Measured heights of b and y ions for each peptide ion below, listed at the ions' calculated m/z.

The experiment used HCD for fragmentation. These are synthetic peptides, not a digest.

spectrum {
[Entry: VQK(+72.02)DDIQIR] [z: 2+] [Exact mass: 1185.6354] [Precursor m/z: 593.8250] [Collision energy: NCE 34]
peak	mass/charge	relative abundance [%]	ion
1	175.119	16	y1
2	228.134	17	b2
3	288.203	7	y2
4	416.262	13	y3
5	428.250	5	b3
6	450.227	5	b7^2
7	480.261	3	y7^2
8	529.346	25	y4
9	544.291	3	y8^2
10	644.373	23	y5
11	658.304	1	b5
12	759.400	52	y6
13	959.516	100	y7
14	1087.574	5	y8
}

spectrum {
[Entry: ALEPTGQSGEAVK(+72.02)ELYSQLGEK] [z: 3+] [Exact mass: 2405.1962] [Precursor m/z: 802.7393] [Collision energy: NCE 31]
peak	mass/charge	relative abundance [%]	ion
1	147.113	41	y1
2	185.128	85	b2
3	276.155	13	y2
4	314.171	33	b3
5	333.177	52	y3
6	412.711	5	y7^2
7	446.261	34	y4
8	469.253	4	y8^2
9	574.320	22	y5
10	633.832	13	y10^2
11	661.352	100	y6
12	670.838	10	b13^2
13	683.367	9	y11^2
14	697.352	16	b7
15	735.360	4	b14^2
16	783.406	1	y13^2
17	784.384	17	b8
18	824.415	94	y7
19	841.405	6	b9
20	873.433	1	b16^2
21	937.499	64	y8
22	970.448	15	b10
23	1041.485	30	b11
24	1047.023	15	y19^2
25	1066.542	51	y9
26	1111.545	2	y20^2
27	1130.553	2	b21^2
28	1140.553	42	b12
29	1266.658	45	y10
30	1340.669	7	b13
31	1365.726	9	y11
32	1436.763	5	y12
33	1469.712	11	b14
34	1565.806	1	y13
35	1622.827	1	y14
36	1709.859	5	y15
}

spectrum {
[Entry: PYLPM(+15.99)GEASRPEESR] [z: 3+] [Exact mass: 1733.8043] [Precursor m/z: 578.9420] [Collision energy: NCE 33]
peak	mass/charge	relative abundance [%]	ion
1	175.119	10	y1
2	261.123	100	b2
3	262.151	28	y2
4	374.207	14	b3
5	387.199	2	y6^2
6	391.194	3	y3
7	430.715	1	y7^2
8	466.233	7	y8^2
9	471.260	1	b4
10	530.755	2	y9^2
11	559.265	12	y10^2
12	559.769	6	b10^2
13	617.289	8	y5
14	618.296	2	b5
15	632.783	7	y11^2
16	681.309	86	y12^2
17	737.851	24	y13^2
18	819.383	18	y14^2
19	962.429	1	b9
}

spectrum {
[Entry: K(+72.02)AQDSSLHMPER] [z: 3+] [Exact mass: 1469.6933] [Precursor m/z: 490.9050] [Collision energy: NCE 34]
peak	mass/charge	relative abundance [%]	ion
1	175.119	100	y1
2	272.160	12	b2
3	304.162	4	y2
4	335.160	22	y5^2
5	400.219	9	b3
6	401.214	82	y3
7	435.219	3	y7^2
8	470.230	5	b8^2
9	478.735	10	y8^2
10	532.255	66	y4
11	536.248	11	y9^2
12	584.277	3	b10^2
13	600.277	5	y10^2
14	602.278	3	b5
15	635.796	16	y11^2
16	669.314	40	y5
17	782.398	10	y6
18	869.430	9	y7
19	956.462	13	y8
20	1071.489	27	y9
}

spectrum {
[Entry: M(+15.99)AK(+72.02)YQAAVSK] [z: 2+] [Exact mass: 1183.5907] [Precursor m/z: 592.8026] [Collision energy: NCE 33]
peak	mass/charge	relative abundance [%]	ion
1	147.113	31	y1
2	219.080	17	b2
3	234.145	85	y2
4	333.213	25	y3
5	391.181	4	b6^2
6	404.250	34	y4
7	419.196	67	b3
8	475.287	45	y5
9	582.259	5	b4
10	603.346	38	y6
11	710.318	4	b5
12	766.409	100	y7
13	781.355	12	b6
14	852.392	9	b7
15	966.525	50	y8
16	1037.563	15	y9
}

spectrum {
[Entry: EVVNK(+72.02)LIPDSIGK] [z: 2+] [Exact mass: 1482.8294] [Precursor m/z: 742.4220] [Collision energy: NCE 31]
peak	mass/charge	relative abundance [%]	ion
1	147.113	6	y1
2	204.134	14	y2
3	229.118	33	b2
4	317.218	7	y3
5	328.187	5	b3
6	378.219	1	b6^2
7	404.250	15	y4
8	442.230	7	b4
9	483.287	2	b8^2
10	519.277	2	y5
11	521.811	1	y9^2
12	578.832	5	y10^2
13	584.316	2	b10^2
14	616.330	100	y6
15	642.346	9	b5
16	729.414	33	y7
17	755.430	3	b6
18	842.498	21	y8
19	868.514	1	b7
20	1042.614	6	y9
21	1156.657	15	y10
22	1167.626	2	b10
23	1255.726	4	y11
}